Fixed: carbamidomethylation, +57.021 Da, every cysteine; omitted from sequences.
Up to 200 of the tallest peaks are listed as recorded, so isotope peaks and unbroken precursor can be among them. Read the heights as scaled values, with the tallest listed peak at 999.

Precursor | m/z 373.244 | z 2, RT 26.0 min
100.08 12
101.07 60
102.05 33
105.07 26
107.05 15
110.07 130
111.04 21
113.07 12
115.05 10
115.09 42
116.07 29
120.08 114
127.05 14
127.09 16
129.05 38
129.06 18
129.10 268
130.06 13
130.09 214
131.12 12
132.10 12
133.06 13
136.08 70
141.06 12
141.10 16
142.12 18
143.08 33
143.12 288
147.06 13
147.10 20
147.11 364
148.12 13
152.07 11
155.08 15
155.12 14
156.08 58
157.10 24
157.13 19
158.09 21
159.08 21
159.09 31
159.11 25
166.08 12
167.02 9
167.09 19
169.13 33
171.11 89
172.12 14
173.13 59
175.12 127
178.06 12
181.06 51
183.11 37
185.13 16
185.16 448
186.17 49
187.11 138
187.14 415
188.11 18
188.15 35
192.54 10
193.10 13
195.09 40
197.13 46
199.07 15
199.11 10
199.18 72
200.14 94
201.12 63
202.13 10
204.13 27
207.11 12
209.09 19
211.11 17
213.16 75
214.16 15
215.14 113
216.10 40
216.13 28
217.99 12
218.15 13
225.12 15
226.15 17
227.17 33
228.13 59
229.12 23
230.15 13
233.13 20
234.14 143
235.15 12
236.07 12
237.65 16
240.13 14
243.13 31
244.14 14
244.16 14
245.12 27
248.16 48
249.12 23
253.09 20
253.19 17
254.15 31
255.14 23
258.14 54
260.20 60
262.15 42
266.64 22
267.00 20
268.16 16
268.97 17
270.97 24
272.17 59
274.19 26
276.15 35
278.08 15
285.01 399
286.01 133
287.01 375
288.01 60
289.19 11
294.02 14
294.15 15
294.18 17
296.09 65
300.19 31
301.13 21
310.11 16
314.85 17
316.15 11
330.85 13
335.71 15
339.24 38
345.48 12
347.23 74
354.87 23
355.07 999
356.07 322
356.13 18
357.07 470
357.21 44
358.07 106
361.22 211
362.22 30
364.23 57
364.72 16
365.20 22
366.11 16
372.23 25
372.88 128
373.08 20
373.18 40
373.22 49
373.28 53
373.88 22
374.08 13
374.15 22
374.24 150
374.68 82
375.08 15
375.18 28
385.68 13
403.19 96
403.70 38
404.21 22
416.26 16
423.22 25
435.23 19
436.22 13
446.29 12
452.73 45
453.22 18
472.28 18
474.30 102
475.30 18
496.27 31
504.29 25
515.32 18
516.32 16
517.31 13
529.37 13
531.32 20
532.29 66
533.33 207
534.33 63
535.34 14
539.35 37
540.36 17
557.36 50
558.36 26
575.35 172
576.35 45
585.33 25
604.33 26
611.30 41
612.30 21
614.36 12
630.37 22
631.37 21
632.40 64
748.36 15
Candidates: {"LVSVLSK": "near certain, 98%"}
Modified residues: none
Elemental formula: C34H64N8O10
Share of listed intensity explained: 19%
Backbone bonds with an ion: 6 of 6
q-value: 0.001
Organism: Homo sapiens
Precursor neutral mass: 744.473 Da
Peptide ends: one end was not made by the enzyme
Order not fixed by the main ion series: none
Explained peaks: 129.10 [y1-H2O], 130.09 [y1-NH3], 147.11 [y1], 148.12 [y1 iso1], 185.16 [a2], 186.17 [a2 iso1], 213.16 [b2], 214.16 [b2 iso1], 215.14 [y4-NH3++], 216.13 [y2-H2O], 234.14 [y2], 235.15 [y2 iso1], 300.19 [b3], 347.23 [y3], 515.32 [y5-H2O], 533.33 [y5], 534.33 [y5 iso1], 535.34 [y5 iso2], 632.40 [y6]

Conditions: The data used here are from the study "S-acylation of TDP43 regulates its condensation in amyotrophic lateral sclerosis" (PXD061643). Species sampled: Homo sapiens. Sample details: strain: SH-SY5Y; material: cells; genotype: TurboID-TDP43 wild type; extract: streptavidin pull-down. The digest was prepared with trypsin. The peptide ions were fragmented by HCD; the mass spectrometer was Q Exactive.